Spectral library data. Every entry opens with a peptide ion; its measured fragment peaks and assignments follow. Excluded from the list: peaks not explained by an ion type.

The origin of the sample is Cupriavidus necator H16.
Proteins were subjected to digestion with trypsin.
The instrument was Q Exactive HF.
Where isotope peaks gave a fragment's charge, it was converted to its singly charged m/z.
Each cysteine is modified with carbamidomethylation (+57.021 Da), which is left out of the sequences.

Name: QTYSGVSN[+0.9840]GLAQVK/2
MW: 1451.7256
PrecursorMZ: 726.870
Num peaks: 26
101.072 19 a1+
129.102 18 y1-H2O+
130.086 13 y1-NH3+
136.076 100 imm Y
147.113 21 y1+
157.097 6 internal GV
200.104 7 internal AQ
202.119 13 a2+
212.103 27 b2-H2O+
213.087 10 b2-NH3+
223.108 10 internal YS-CO
230.114 22 b2+
246.182 15 y2+
251.102 5 internal YS
357.214 9 y3-NH3+
374.239 8 y3+
375.167 9 b3-H2O+
376.153 7 b3-NH3+
445.278 11 y4+
615.384 23 y6+
730.412 14 y7+
817.443 40 y8+
916.505 5 y9+
973.536 18 y10+
1060.558 15 y11+
1223.623 16 y12+
Certainty: 99%

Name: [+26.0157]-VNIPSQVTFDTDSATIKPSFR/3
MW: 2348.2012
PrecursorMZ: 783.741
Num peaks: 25
101.071 10 imm Q
120.081 5 imm F
126.092 2 b1+
157.098 4 internal PS-CO
167.082 2 internal PS-H2O
175.120 3 y1+
185.092 4 internal PS
212.139 23 a2+
216.098 6 internal SQ
240.134 100 b2+
295.140 10 internal PSQ-H2O
313.151 20 internal PSQ
353.218 7 b3+
412.217 8 internal NIPS
506.272 21 y4+
634.369 10 y5+
747.457 2 y6+
848.501 3 y7+
1006.563 5 y9+
1121.590 2 y10+
1222.630 6 y11+
1337.667 5 y12+
1484.723 4 y13+
1585.777 10 y14+
1997.007 3 y18+
Certainty: 85%

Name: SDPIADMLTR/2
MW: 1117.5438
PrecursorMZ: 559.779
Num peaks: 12
175.072 13 a2+
175.120 14 y1+
183.149 100 internal PI-CO
203.067 10 b2+
211.146 21 internal PI
282.180 7 internal PIA
300.120 14 b3+
520.294 34 y4+
635.320 14 y5+
706.355 76 y6+
819.441 16 y7+
916.503 6 y8+
Certainty: 99%